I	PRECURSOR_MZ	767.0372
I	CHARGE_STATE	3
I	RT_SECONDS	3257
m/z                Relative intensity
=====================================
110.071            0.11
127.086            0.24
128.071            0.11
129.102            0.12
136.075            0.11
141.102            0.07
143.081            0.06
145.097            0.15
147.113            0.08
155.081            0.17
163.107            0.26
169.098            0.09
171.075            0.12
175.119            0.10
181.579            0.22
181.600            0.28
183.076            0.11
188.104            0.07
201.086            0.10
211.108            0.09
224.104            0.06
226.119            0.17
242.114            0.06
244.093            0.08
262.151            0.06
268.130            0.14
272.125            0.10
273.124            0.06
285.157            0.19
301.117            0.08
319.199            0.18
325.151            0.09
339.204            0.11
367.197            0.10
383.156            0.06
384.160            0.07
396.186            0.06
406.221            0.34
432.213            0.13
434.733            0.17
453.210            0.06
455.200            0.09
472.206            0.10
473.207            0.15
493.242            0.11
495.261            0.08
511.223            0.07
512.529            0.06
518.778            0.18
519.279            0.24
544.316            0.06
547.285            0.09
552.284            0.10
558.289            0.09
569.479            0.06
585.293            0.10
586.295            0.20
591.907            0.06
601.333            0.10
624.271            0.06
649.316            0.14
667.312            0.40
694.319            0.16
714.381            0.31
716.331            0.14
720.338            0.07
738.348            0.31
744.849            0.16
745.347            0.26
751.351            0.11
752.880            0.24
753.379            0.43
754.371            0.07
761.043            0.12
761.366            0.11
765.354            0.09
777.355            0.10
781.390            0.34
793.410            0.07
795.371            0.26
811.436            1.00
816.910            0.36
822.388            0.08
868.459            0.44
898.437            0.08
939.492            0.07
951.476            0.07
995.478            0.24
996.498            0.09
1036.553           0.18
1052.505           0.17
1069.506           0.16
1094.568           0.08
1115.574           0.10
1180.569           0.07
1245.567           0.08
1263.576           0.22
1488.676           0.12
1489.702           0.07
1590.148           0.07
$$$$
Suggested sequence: GEGGPP[+15.9949]GVAGPP[+15.9949]GGSGPAGPP[+15.9949]GP[+15.9949]QGVK, probability 0.70
Precursor neutral mass: 2298.090 Da
Ions assigned:
147.113  y1+
544.316  y5+
601.333  y6+
714.381  y7+
811.436  y8+
406.221  y8++
868.459  y9+
434.733  y9++
939.492  y10+
1036.553  y11+
518.778  y11++
547.285  y12++
752.880  y17++
781.390  y18++
816.910  y19++
951.476  y22++
244.093  b3+
301.117  b4+
511.223  b6+
667.312  b8+
738.348  b9+
795.371  b10+
1263.576  b16+
1488.676  b19+
129.102  y1-H2O+
720.338  b9-H2O+
777.355  b10-H2O+
1245.567  b16-H2O+
273.124  a4+
761.043  precursor-H2O+++
761.366  precursor-NH3+++
127.086  int(GP-CO)
141.102  int(PA-CO)
155.081  int(GP)
169.098  int(PA)
211.108  int(PP[+15.9949])
226.119  int(AGP)
242.114  int(P[+15.9949]Q)
268.130  int(GPP[+15.9949])
285.157  int(QGV)
325.151  int(GGPP[+15.9949])
493.242  int(PAGPP[+15.9949]G)
495.261  int(PP[+15.9949]GVAG)

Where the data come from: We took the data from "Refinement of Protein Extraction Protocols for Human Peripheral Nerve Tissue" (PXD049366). The sample derives from Homo sapiens. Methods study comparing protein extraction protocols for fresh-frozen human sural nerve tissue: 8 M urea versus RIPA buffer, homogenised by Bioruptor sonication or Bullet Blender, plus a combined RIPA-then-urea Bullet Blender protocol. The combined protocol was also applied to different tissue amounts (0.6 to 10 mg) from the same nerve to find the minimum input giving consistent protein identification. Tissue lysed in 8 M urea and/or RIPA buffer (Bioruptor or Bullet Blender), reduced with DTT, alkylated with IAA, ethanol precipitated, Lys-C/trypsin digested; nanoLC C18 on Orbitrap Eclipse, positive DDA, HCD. Sample details: material: sural nerve tissue, fresh frozen; extract: RIPA buffer then 8 M urea, Bullet Blender; dose: 10000 µg tissue. For digestion, trypsin was used. Precursors were fragmented using HCD; instrument: Orbitrap Eclipse.